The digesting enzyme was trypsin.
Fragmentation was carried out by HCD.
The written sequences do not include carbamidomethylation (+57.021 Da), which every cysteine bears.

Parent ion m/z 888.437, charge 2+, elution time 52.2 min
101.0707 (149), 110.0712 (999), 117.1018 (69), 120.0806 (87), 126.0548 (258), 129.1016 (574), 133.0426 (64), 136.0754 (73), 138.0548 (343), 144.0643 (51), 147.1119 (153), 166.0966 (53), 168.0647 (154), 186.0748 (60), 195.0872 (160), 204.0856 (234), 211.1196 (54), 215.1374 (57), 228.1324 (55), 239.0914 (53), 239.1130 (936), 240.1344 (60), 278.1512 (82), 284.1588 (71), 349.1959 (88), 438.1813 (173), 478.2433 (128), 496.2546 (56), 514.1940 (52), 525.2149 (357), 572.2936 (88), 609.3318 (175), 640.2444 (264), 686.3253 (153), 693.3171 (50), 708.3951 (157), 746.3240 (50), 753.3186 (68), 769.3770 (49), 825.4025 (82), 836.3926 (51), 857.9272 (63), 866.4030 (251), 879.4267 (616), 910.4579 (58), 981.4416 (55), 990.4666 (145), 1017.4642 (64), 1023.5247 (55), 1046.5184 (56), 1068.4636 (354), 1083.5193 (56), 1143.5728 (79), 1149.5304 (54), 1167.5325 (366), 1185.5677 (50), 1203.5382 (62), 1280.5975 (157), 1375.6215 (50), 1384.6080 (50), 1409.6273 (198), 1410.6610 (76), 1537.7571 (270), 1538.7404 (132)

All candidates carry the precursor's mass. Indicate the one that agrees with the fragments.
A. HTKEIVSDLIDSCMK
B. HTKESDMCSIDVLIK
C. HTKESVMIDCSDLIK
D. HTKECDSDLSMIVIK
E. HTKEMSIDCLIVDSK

A, that is, HTKEIVSDLIDSCMK. Count the b and y ions that match: 18 for A, 6 for B, 6 for C, 6 for D and 6 for E.

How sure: firm
Marked peaks: 110.07 = imm(H), 129.10 = y1-H2O, 133.04 = imm(C(cam)), 147.11 = y1, 211.12 = a2, 239.11 = b2, 278.15 = y2, 349.20 = b3-H2O, 438.18 = y3, 478.24 = b4-H2O, 496.25 = b4, 525.21 = y4, 609.33 = b5, 640.24 = y5, 708.40 = b6, 753.32 = y6, 769.38 = y13++, 866.40 = y7, 879.43 = precursor-H2O++, 910.46 = b8, 981.44 = y8, 1023.52 = b9, 1068.46 = y9, 1149.53 = y10-H2O, 1167.53 = y10, 1280.60 = y11, 1537.76 = y13